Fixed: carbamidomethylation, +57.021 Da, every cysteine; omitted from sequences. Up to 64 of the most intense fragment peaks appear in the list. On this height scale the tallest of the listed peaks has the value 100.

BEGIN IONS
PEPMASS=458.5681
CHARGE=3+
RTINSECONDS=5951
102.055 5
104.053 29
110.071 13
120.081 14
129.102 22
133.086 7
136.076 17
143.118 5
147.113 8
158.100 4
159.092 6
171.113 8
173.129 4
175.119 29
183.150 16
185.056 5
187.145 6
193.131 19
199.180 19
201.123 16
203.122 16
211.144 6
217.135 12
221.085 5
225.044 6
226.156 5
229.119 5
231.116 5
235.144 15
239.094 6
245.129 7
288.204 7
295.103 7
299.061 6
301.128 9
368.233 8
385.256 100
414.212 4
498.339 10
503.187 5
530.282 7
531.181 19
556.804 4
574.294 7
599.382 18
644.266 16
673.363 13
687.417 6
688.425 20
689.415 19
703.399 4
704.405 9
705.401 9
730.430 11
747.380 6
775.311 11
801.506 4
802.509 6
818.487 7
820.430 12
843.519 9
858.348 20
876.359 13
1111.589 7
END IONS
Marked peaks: 104.053 [M immonium] | 110.071 [H immonium] | 136.076 [Y immonium] | 175.119 [y1] | 183.150 [internal LP-CO] | 193.131 [y3 2+] | 211.144 [internal LP] | 288.204 [y2] | 301.128 [internal YH] | 368.233 [y3-NH3] | 385.256 [y3] | 414.212 [internal YHI] | 498.339 [y4] | 503.187 [a4] | 531.181 [b4] | 599.382 [y5] | 644.266 [b5] | 730.430 [y6] | 775.311 [b6] | 843.519 [y7] | 858.348 [b7-H2O] | 876.359 [b7]
Best hit: N[Deamidated]DYHIMTLPLR [very likely]
Mods: deamidation on N1
Monoisotopic mass: 1372.6809 Da
Precursor mass error: +1.1 ppm
Share of listed intensity explained: 51%
Precursor neutral mass: 1372.682 Da
Stretches of unproven order: N1-H4

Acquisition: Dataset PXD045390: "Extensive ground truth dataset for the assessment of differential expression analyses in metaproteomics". Enzyme: trypsin. The instrument was Orbitrap Exploris 480, and the fragmentation method was HCD.